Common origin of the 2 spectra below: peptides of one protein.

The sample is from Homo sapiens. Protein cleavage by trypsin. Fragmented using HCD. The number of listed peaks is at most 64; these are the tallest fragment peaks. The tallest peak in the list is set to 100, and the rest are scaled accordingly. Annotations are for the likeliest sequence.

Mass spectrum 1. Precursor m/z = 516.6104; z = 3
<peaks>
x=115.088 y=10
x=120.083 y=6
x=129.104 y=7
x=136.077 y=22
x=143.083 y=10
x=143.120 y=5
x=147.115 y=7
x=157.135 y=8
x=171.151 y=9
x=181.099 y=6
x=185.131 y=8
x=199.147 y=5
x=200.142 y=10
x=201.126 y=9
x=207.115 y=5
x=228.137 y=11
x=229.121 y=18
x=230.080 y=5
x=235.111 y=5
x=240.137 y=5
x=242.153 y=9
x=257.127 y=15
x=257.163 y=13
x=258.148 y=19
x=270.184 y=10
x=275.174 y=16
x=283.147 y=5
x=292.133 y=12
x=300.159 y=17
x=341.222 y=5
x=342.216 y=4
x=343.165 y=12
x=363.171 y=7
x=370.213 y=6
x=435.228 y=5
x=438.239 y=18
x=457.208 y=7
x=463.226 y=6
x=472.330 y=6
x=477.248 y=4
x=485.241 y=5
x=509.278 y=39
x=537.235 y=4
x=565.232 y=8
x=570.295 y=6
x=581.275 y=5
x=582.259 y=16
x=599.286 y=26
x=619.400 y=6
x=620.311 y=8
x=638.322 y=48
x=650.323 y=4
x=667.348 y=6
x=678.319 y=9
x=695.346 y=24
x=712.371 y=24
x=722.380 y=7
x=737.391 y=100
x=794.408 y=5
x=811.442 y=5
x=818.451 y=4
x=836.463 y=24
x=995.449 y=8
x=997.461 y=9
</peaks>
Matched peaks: 115.088 = a2; 129.104 = y1-H2O; 136.077 = imm Y; 143.083 = b2; 147.115 = y1; 171.151 = internal-VV-CO; 199.147 = internal-VV; 200.142 = internal-NL-CO; 201.126 = internal-LN(deam)-CO; 207.115 = internal-AY-CO; 228.137 = internal-NL; 229.121 = internal-LN(deam); 230.080 = internal-N(deam)N; 235.111 = internal-AY; 257.127 = b3; 257.163 = y2-H2O; 258.148 = y2-NH3; 275.174 = y2; 292.133 = internal-YQ; 300.159 = internal-VEA; 342.216 = a4; 343.165 = internal-NLN(deam); 363.171 = internal-AYQ; 370.213 = b4; 438.239 = y3; 457.208 = internal-NLN(deam)N; 463.226 = internal-VEAY; 485.241 = b5; 509.278 = y4; 581.275 = b6-H2O; 582.259 = b6-NH3; 599.286 = b6; 620.311 = y5-H2O; 638.322 = y5; 695.346 = b7-NH3; 712.371 = b7; 737.391 = y6; 794.408 = b8-NH3; 811.442 = b8; 818.451 = y7-H2O; 836.463 = y7
Call: AANLN(deam)NLVVEAYQK
P(correct): 0.90
Lower-ranked matches: AANLNN(deam)LVVEAYQK, 0.05
The doubt is over which residue is modified.

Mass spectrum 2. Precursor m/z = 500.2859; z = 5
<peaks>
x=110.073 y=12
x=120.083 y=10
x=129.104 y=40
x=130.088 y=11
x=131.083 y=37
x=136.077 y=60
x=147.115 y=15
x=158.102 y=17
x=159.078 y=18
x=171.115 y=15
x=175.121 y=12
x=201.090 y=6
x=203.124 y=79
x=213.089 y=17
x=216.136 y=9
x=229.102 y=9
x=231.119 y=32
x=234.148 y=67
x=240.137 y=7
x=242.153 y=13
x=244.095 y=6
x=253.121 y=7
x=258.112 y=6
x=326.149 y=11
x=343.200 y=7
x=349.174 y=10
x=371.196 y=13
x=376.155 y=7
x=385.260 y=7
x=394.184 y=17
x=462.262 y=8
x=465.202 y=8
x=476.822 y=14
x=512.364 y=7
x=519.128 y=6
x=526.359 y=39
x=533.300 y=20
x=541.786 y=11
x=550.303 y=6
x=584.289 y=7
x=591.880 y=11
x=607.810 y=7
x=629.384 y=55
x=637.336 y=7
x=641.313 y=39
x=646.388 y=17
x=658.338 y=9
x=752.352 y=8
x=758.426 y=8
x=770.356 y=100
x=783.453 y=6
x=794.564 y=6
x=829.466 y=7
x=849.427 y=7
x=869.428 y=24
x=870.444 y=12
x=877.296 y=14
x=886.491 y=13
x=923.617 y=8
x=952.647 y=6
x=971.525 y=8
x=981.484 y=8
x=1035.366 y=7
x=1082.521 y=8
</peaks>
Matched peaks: 110.073 = imm H; 129.104 = y1-H2O; 130.088 = y1-NH3; 147.115 = y1; 216.136 = y2-H2O; 234.148 = y2; 240.137 = b2-H2O; 326.149 = internal-TSH; 349.174 = y3; 462.262 = y4; 476.822 = b8^2+; 526.359 = b9^2+; 533.300 = y5; 541.786 = y10-NH3^2+; 550.303 = y10^2+; 591.880 = b10^2+; 607.810 = y11^2+; 646.388 = y6; 658.338 = y12^2+; 783.453 = y7; 952.647 = b8; 971.525 = y9
Call: KEAKRLLLVMTDQTSHLALDSK
P(correct): 0.99

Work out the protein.
Integrin beta-8 (ITGB8, P26012).

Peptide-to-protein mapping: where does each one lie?
KEAKRLLLVMTDQTSHLALDSK (274-295), AANLNNLVVEAYQK (370-383).

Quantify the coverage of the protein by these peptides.
36 of 769 residues, which is 5%.